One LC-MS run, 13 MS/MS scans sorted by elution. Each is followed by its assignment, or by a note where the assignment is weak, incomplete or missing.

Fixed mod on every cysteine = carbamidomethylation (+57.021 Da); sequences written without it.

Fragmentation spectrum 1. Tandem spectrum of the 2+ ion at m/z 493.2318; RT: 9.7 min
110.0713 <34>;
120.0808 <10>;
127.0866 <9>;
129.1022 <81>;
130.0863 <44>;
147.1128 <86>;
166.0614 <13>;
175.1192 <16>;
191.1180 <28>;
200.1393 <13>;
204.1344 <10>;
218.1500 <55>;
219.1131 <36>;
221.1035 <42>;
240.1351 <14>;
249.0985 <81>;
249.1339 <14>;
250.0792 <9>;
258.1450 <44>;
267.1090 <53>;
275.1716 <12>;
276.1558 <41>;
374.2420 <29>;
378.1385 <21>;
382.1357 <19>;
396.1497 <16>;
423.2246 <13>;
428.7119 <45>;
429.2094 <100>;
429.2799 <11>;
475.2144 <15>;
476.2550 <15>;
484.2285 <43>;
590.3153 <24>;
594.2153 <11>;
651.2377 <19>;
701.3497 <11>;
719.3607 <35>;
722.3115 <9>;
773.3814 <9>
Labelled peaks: 110.0713 [imm. H], 129.1022 [y1-H2O+], 130.0863 [y1-NH3+], 147.1128 [y1+], 249.0985 [b2-H2O+], 258.1450 [y2-NH3+], 267.1090 [b2+], 275.1716 [y2+], 374.2420 [y3+], 378.1385 [b3-H2O+], 396.1497 [b3+], 484.2285 [precursor-H2O++], 590.3153 [y5+], 594.2153 [b5-H2O+], 701.3497 [y6-H2O+], 719.3607 [y6+]
Top candidate: HEEDTVQK
Posterior probability: 75%
Close rivals: EHEDTVQK (20%)
Measured neutral mass: 984.449 Da

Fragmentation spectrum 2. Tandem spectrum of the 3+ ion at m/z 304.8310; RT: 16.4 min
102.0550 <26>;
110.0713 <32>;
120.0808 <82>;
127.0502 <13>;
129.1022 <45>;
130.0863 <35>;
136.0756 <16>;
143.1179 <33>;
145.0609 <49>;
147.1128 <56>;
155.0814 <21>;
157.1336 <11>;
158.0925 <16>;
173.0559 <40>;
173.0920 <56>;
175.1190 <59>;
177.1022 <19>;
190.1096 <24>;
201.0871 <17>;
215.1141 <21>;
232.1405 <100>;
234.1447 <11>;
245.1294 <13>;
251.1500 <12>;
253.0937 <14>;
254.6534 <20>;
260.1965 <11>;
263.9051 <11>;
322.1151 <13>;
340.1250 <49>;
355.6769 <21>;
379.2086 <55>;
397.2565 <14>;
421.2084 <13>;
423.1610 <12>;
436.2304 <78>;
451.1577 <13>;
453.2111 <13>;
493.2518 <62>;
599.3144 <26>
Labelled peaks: 110.0713 [imm. H], 129.1022 [y1-H2O+], 130.0863 [y1-NH3+], 147.1128 [y1+], 234.1447 [y2+]
Top candidate: VLDHDVSK
Posterior probability: 90%
Close rivals: -
PTMs: none; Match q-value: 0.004; Measured neutral mass: 911.471 Da

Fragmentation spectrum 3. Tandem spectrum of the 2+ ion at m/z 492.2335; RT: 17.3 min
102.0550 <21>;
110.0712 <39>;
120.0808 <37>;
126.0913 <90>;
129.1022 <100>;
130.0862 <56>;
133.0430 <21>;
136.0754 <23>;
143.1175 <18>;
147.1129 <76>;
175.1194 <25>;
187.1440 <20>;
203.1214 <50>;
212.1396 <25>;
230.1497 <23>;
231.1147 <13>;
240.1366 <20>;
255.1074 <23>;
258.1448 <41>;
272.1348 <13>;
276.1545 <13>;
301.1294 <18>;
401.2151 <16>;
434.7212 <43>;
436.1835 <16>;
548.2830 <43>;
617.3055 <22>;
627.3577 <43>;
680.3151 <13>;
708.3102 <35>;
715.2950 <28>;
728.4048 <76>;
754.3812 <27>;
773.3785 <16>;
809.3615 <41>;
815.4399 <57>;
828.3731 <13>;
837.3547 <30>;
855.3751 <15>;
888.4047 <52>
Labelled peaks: 102.0550 [imm. E], 129.1022 [y1-H2O+], 130.0862 [y1-NH3+], 133.0430 [imm. C(cam)], 136.0754 [imm. Y], 147.1129 [y1+], 255.1074 [b2-NH3+], 258.1448 [y2-H2O+], 272.1348 [b2+], 276.1545 [y2+], 434.7212 [y6++], 436.1835 [y3+], 548.2830 [b4+], 680.3151 [a5+], 708.3102 [b5+], 809.3615 [a6+], 837.3547 [b6+]
Top candidate: DRLYCEK
Posterior probability: 99%
Close rivals: -
PTMs: only the fixed ones; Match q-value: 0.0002; Measured neutral mass: 982.452 Da

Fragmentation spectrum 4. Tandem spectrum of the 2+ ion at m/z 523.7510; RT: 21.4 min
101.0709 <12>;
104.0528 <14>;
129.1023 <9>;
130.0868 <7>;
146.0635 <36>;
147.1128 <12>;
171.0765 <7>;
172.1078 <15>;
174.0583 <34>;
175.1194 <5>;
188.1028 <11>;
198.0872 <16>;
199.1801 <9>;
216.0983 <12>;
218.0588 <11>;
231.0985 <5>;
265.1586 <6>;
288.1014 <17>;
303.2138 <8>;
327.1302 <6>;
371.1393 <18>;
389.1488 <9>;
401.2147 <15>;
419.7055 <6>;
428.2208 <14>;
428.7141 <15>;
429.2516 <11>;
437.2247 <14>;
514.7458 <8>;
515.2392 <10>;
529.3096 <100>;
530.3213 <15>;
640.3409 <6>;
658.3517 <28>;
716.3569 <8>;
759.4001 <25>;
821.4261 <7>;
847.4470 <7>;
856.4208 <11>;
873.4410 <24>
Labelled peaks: 101.0709 [imm. Q], 129.1023 [y1-H2O+], 130.0868 [y1-NH3+], 147.1128 [y1+], 218.0588 [b2+], 429.2516 [y4+], 514.7458 [precursor-H2O++], 515.2392 [precursor-NH3++], 716.3569 [y7+]
Top candidate: CGIEASPGQK
Posterior probability: 90%
Close rivals: -
PTMs: only the fixed ones; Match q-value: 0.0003; Measured neutral mass: 1045.487 Da

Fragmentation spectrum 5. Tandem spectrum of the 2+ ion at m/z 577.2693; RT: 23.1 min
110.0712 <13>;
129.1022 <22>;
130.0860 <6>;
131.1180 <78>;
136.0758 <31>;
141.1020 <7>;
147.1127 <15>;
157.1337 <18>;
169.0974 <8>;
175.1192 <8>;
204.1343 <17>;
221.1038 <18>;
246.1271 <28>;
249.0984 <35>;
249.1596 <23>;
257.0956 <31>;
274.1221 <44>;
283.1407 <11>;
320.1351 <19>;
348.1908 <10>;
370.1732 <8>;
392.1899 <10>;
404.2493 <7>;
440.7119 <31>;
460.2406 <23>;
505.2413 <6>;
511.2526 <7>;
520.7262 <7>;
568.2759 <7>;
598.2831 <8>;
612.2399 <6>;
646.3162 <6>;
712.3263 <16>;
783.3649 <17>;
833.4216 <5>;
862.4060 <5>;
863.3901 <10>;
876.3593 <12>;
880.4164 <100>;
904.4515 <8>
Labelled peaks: 129.1022 [y1-H2O+], 130.0860 [y1-NH3+], 136.0758 [imm. Y], 141.1020 [int(PA-CO)], 147.1127 [y1+], 169.0974 [int(PA)], 246.1271 [a2+], 274.1221 [b2+], 283.1407 [int(PAN)], 348.1908 [y3+], 370.1732 [int(PANS)], 392.1899 [y7++], 440.7119 [y8++], 511.2526 [y4+], 520.7262 [y9++], 598.2831 [y5+], 712.3263 [y6+], 783.3649 [y7+], 862.4060 [y8-H2O+], 863.3901 [y8-NH3+], 876.3593 [b8-NH3+], 880.4164 [y8+]
Top candidate: LCPANSYSNK
Posterior probability: 99%
Close rivals: -
PTMs: only the fixed ones; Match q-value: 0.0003; Measured neutral mass: 1152.524 Da

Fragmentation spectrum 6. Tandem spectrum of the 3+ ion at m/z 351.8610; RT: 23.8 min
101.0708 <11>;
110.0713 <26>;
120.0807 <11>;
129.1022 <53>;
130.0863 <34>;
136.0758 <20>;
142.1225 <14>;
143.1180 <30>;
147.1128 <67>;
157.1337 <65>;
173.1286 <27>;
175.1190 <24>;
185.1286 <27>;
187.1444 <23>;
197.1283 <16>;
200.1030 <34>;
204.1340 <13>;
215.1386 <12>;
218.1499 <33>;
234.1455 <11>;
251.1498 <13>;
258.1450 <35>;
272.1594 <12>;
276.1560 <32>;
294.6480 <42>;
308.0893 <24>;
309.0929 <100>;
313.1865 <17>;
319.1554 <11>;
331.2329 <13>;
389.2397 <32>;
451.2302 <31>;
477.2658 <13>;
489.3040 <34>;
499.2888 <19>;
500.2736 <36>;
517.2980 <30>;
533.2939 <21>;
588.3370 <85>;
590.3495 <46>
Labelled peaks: 101.0708 [imm. Q], 110.0713 [imm. H], 129.1022 [y1-H2O+], 130.0863 [y1-NH3+], 147.1128 [y1+], 258.1450 [y2-NH3+], 272.1594 [b3+]
Top candidate: ASISVHSPQK
Posterior probability: 55%
Close rivals: ITDAFSSLAK via the M+1 peak (15%)
Measured neutral mass: 1052.561 Da

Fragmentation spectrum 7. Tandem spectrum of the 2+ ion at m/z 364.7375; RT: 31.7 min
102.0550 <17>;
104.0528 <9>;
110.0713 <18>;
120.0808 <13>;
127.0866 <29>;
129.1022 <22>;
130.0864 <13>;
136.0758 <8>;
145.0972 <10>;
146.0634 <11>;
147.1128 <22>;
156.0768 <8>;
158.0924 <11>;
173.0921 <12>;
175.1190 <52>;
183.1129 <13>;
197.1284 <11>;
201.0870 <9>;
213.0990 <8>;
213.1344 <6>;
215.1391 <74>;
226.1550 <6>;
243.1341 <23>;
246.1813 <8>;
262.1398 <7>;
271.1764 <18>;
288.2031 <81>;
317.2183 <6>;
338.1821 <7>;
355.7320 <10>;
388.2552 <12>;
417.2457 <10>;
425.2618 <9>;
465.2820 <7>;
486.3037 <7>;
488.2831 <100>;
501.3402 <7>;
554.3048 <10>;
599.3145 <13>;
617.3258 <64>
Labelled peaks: 129.1022 [y1-H2O+], 130.0864 [y1-NH3+], 147.1128 [y1+], 246.1813 [y2+], 317.2183 [y3+], 355.7320 [precursor-H2O++], 388.2552 [y4+], 465.2820 [b5-H2O+], 501.3402 [y5+]
Top candidate: QVIAAVK
Posterior probability: 90%
Close rivals: -
PTMs: none; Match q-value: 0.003; Measured neutral mass: 727.460 Da

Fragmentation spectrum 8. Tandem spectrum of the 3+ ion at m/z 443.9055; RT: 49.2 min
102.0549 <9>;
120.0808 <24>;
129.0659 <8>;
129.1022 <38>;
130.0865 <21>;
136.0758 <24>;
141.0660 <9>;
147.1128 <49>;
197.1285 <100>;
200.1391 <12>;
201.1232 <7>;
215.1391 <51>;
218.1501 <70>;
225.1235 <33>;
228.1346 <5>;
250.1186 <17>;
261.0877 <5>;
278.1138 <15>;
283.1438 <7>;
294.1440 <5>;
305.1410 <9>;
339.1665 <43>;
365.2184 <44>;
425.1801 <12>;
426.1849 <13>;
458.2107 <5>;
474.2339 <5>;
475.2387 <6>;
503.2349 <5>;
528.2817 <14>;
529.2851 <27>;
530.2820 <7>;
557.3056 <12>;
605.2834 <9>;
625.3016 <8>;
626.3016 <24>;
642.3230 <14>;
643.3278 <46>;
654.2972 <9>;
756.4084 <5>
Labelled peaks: 102.0549 [imm. E], 557.3056 [y5+]
Top candidate: DTDISIKPEGVR
Posterior probability: 60%
Close rivals: TIM[+15.9949]HLMINNVK (5%)
Measured neutral mass: 1328.695 Da

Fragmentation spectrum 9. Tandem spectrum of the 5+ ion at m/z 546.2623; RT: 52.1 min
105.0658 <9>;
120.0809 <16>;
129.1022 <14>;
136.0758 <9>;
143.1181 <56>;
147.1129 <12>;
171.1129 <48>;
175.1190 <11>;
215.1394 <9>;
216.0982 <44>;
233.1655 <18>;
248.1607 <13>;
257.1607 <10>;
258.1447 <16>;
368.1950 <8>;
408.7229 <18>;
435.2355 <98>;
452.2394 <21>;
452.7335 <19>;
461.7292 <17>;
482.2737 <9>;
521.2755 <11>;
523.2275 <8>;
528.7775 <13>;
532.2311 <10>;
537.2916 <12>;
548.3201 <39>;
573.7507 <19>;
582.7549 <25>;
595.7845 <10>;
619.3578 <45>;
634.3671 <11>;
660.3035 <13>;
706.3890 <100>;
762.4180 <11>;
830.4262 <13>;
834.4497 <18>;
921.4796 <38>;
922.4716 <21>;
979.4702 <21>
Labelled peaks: 129.1022 [y1-H2O+], 136.0758 [imm. Y], 147.1129 [y1+], 248.1607 [y2+], 368.1950 [y3-NH3+], 482.2737 [y4+], 532.2311 [b10-H2O++], 582.7549 [b11-H2O++], 595.7845 [y10++], 660.3035 [y11++]
Top candidate: RDPNHSEGSTTLLEGYTSHYPHTK
Posterior probability: 60%
Close rivals: -
Measured neutral mass: 2726.275 Da
Likely co-fragmented peptide: GLSQSALPYR (2+, m/z 546.30): 171.1129 [b2+], 175.1190 [y1+], 258.1447 [b3+], 435.2355 [y3+], 548.3201 [y4+], 619.3578 [y5+], 706.3890 [y6+], 834.4497 [y7+], 921.4796 [y8+]

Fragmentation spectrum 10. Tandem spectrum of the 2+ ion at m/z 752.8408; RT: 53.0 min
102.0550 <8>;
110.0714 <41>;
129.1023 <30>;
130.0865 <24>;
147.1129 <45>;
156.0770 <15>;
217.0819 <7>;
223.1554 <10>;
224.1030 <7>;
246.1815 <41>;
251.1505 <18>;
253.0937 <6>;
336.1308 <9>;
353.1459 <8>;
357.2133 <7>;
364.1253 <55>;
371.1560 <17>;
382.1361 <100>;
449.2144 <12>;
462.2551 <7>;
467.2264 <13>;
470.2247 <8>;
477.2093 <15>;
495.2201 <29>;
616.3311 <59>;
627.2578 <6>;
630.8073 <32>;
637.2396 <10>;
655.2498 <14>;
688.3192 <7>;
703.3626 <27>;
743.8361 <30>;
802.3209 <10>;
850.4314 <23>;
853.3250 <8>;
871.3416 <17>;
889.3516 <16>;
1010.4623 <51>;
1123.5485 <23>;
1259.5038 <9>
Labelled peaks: 102.0550 [a1+], 110.0714 [imm. H], 129.1023 [y1-H2O+], 130.0865 [y1-NH3+], 147.1129 [y1+], 217.0819 [a2+], 223.1554 [int(HL-CO)], 246.1815 [y2+], 251.1505 [int(HL)], 253.0937 [int(DH)], 357.2133 [y3-H2O+], 364.1253 [b3-H2O+], 371.1560 [int(PGSE)], 382.1361 [b3+], 462.2551 [y4+], 467.2264 [a4+], 470.2247 [int(PGSEV)], 477.2093 [b4-H2O+], 495.2201 [b4+], 616.3311 [y6+], 627.2578 [a5+], 630.8073 [y11++], 637.2396 [b5-H2O+], 655.2498 [b5+], 688.3192 [y12++], 703.3626 [y7+], 743.8361 [precursor-H2O++], 802.3209 [b6+], 850.4314 [y8+], 871.3416 [b7-H2O+], 889.3516 [b7+], 1010.4623 [y9+], 1123.5485 [y10+], 1259.5038 [b11+]
Top candidate: EDHLCFSPGSEVK
Posterior probability: 99%
Close rivals: -
PTMs: only the fixed ones; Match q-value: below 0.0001; Measured neutral mass: 1503.667 Da

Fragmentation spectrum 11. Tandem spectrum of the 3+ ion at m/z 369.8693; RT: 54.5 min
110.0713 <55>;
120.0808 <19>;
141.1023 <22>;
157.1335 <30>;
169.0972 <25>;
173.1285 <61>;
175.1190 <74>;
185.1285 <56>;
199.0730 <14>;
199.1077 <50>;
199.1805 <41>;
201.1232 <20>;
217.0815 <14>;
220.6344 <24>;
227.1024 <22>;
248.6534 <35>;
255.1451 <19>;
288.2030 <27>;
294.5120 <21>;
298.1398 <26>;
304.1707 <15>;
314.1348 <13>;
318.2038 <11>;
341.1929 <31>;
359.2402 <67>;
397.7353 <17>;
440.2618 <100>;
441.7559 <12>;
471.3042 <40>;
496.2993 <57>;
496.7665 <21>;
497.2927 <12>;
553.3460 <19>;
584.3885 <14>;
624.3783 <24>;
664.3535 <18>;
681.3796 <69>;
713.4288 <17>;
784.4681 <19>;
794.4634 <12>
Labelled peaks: 110.0713 [imm. H], 175.1190 [y1+], 199.0730 [b2-H2O+], 217.0815 [b2+], 314.1348 [b3+], 341.1929 [y6++], 397.7353 [y7++], 664.3535 [y6-NH3+], 681.3796 [y6+], 794.4634 [y7+]
Top candidate: DTPLHVAAQR
Posterior probability: 90%
Close rivals: -
PTMs: none; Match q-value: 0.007; Measured neutral mass: 1106.586 Da

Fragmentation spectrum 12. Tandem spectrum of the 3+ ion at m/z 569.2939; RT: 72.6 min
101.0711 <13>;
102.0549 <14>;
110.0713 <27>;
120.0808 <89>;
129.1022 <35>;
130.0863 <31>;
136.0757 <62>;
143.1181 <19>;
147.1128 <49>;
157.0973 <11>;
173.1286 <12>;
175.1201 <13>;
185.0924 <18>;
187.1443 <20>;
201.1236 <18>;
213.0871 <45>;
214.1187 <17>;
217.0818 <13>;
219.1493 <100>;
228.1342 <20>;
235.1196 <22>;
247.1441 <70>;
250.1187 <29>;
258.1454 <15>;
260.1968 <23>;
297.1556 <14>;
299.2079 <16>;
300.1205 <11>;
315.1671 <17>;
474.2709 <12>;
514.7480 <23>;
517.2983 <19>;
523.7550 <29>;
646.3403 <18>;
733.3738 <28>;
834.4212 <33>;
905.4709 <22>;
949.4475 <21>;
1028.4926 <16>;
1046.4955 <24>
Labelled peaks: 101.0711 [imm. Q], 102.0549 [imm. E], 120.0808 [imm. F], 129.1022 [y1-H2O+], 130.0863 [y1-NH3+], 147.1128 [y1+], 157.0973 [int(VG)], 173.1286 [int(LS-CO)], 185.0924 [int(SP)], 201.1236 [int(LS)], 213.0871 [int(PD)], 214.1187 [int(VGG)], 217.0818 [int(DT)], 219.1493 [a2+], 228.1342 [int(GGL)], 247.1441 [b2+], 258.1454 [int(GLS)], 260.1968 [y2+], 300.1205 [int(SPD)], 315.1671 [int(GGLS)], 514.7480 [y9-H2O++], 517.2983 [y4+], 523.7550 [y9++], 646.3403 [y5+], 733.3738 [y6+], 834.4212 [y7+], 949.4475 [y8+], 1028.4926 [y9-H2O+], 1046.4955 [y9+]
Top candidate: VFVGGLSPDTSEEQIK
Posterior probability: 99%
Close rivals: -
PTMs: none; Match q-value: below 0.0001; Measured neutral mass: 1704.860 Da

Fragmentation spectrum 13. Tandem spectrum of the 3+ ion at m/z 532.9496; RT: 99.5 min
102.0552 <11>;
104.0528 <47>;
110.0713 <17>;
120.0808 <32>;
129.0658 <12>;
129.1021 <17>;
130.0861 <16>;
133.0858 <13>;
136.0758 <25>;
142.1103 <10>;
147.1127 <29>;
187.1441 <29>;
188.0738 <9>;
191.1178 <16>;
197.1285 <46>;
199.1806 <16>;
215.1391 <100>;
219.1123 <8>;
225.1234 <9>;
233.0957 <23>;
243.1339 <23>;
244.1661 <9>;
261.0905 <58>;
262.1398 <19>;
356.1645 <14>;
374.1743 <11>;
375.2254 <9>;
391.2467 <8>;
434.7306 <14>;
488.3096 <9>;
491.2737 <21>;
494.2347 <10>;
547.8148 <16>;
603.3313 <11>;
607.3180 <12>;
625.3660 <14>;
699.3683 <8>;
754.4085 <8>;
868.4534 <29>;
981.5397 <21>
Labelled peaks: 102.0552 [a1+], 104.0528 [imm. M], 110.0713 [imm. H], 129.1021 [y1-H2O+], 130.0861 [y1-NH3+], 147.1127 [y1+], 215.1391 [a2+], 225.1234 [b2-H2O+], 233.0957 [int(ME-CO)], 243.1339 [b2+], 261.0905 [int(ME)], 262.1398 [y2+], 356.1645 [b3-H2O+], 374.1743 [b3+], 375.2254 [y3+], 434.7306 [y7++], 488.3096 [y4+], 491.2737 [y8++], 494.2347 [int(LNEH)], 547.8148 [y9++], 603.3313 [y10-H2O++], 625.3660 [y5+], 754.4085 [y6+], 868.4534 [y7+], 981.5397 [y8+]
Top candidate: EIMEILNEHLLDK
Posterior probability: 99%
Close rivals: -
PTMs: none; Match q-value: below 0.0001; Measured neutral mass: 1595.827 Da

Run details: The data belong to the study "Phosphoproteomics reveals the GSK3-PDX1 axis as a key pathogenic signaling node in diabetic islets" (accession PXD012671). The study's record names Homo sapiens and Mus musculus. The sample: material: pancreatic islets. Digestion enzyme: trypsin. The instrument was Q Exactive, and the fragmentation method was HCD.